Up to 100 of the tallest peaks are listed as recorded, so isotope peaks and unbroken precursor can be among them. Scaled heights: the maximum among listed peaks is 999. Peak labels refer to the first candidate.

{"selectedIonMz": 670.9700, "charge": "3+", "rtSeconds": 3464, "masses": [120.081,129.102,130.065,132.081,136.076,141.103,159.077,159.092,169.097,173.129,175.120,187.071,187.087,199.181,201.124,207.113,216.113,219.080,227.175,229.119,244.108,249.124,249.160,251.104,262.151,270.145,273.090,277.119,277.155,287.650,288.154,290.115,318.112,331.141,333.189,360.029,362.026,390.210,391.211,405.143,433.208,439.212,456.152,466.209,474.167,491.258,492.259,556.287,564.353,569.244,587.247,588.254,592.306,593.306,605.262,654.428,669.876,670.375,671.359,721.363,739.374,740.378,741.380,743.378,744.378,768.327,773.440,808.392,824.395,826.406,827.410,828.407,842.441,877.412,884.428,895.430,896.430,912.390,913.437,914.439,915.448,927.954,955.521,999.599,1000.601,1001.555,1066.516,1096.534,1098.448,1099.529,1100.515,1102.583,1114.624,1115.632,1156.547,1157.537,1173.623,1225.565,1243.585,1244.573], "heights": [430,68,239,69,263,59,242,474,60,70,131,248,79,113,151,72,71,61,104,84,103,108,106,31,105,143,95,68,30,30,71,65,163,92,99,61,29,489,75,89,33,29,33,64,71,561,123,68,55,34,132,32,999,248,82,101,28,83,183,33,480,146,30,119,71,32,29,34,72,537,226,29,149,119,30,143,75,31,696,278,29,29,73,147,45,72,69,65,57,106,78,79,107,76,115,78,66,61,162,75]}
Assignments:
mz,ion
120.081,immonium F
136.076,immonium Y
159.077,a2
159.092,immonium W
173.129,internal SL-CO
175.120,y1
187.071,b2
201.124,internal SL
216.113,internal GW-CO
219.080,internal MS
244.108,internal GW
249.124,internal FT
249.160,internal LY-CO
251.104,internal YS
262.151,y2
270.145,internal SSL-H2O
277.155,internal LY
287.650,y6-H2O^2
288.154,internal SSL
290.115,a3
318.112,b3
331.141,internal SGW
333.189,y3
390.210,y4
391.211,y4 13C
405.143,b4
474.167,b5-H2O
491.258,y5
492.259,y5 13C
587.247,b6-H2O
588.254,b6-H2O 13C
592.306,y6
593.306,y6 13C
605.262,b6
721.363,y7-H2O
739.374,y7
740.378,y7 13C
741.380,y7 13C2
768.327,b7
808.392,y8-H2O
826.406,y8
827.410,y8 13C
828.407,y8 13C2
895.430,y9-H2O
896.430,y9-H2O 13C
912.390,b9
913.437,y9
914.439,y9 13C
915.448,y9 13C2
1098.448,b10
1099.529,y10
1156.547,y11
1225.565,y12-H2O
1243.585,y12
Peptide: N[+0.9840]AMSSLYSGWSSFTTGASR
Probability correct: 99%
Other candidates: none found
Molecular formula: C86H127N23O31S | Mass error: +4.6 ppm | Bond coverage: 16 of 18 | From protein: ADP-ribosylation factor GTPase-activating protein 1 (ARFGAP1, Q8N6T3) | Species: Homo sapiens | Neutral mass: 2009.888 Da | Residues whose order the peaks leave open: N1-A2, S5-L6

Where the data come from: Origin (species): Homo sapiens. How were the ions fragmented? By HCD.